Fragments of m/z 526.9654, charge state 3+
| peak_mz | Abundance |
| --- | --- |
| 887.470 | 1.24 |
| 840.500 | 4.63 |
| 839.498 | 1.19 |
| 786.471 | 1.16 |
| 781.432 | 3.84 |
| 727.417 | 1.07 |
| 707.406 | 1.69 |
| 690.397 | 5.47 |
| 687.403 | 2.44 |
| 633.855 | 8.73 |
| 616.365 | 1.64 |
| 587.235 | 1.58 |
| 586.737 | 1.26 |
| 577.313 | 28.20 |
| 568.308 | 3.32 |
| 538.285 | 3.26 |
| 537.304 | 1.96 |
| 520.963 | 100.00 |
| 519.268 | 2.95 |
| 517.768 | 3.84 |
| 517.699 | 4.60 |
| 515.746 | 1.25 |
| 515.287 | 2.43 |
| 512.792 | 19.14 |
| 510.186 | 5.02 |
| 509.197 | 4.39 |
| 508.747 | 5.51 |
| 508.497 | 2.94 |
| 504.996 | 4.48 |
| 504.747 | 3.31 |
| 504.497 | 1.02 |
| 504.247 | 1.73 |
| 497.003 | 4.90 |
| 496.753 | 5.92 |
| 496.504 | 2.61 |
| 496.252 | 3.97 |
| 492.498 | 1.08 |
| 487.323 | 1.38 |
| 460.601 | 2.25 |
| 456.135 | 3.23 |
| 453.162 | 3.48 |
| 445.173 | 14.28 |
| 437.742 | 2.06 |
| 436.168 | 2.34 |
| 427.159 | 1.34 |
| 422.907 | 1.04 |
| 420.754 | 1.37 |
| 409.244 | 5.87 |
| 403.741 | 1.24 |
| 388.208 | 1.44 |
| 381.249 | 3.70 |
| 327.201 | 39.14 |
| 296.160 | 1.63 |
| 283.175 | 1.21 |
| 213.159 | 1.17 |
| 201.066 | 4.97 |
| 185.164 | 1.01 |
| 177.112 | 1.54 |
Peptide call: QALLETHVAELQVK, confident
Modified residues: none; Calculated mass: 1577.8777 Da; Intensity explained: 55%; Bond coverage: 8 of 13; Taxon: Mus musculus
Matched peaks:
487.323: y4
616.365: y5
687.403: y6
786.471: y7
512.792: y9^2
577.313: y10^2
633.855: y11^2
422.907: y11^3
690.397: y12^2
460.601: y12^3
568.308: y10-H2O^2
296.160: b3-NH3
409.244: b4-NH3
537.304: b5-H2O
538.285: b5-NH3
388.208: b7-H2O^2
437.742: b8-H2O^2
520.963: precursor-H2O^3

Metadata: Species of origin: Mus musculus. The sample: strain: mouse embryonic stem cells; material: nuclear extract; treatment: DSSO cross-linking; extract: anti-ARID1A immunoprecipitation, high-pH reversed-phase fractionated. Proteolysis: trypsin. These are CID spectra acquired on Orbitrap Fusion Lumos.